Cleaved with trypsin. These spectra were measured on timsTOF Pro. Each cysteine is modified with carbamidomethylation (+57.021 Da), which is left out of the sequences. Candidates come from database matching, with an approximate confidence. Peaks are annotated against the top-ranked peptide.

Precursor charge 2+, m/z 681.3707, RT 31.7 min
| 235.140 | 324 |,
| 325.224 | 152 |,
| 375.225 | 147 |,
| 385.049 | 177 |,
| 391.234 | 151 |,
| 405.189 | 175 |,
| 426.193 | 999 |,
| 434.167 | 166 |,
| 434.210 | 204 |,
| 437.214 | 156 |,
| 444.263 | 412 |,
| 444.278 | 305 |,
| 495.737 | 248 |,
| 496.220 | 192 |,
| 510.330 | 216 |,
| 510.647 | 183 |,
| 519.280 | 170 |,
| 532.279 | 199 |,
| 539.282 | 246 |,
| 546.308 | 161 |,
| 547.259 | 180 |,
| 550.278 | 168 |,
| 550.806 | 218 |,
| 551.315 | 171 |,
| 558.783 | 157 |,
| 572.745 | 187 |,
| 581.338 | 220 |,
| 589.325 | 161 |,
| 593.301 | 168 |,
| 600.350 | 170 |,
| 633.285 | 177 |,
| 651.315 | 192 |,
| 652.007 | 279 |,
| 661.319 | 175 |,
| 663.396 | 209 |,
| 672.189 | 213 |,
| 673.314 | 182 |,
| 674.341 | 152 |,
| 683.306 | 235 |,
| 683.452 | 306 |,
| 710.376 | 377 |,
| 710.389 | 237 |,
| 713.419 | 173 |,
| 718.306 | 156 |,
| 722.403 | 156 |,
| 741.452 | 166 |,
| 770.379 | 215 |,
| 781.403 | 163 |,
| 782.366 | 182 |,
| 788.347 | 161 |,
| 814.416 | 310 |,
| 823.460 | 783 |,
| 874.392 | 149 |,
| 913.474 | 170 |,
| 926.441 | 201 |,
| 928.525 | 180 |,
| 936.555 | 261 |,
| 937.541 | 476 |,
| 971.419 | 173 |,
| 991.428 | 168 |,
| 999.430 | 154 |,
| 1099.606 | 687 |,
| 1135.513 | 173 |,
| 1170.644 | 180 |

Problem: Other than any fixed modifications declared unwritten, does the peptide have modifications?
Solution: Modifications to report: none.

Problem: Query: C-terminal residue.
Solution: K, that is, lysine.

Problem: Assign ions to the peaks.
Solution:
- 444.278: y4
- 581.338: y5 +H
- 710.376: y6 +E
- 823.460: y7 +I
- 936.555: y8 +L
- 1099.606: y9 +Y
- 426.193: b3 +YVY
- 539.282: b4 +L
- 781.403: b6 +IE
- 235.140: a2
- 519.280: int. YLIE

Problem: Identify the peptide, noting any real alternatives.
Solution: YVYLIEHPSLK
Certainty: 99%
Next best: nothing close

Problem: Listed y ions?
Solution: y4, y5, y6, y7, y8 and y9.

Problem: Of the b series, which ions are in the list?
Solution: b3, b4 and b6.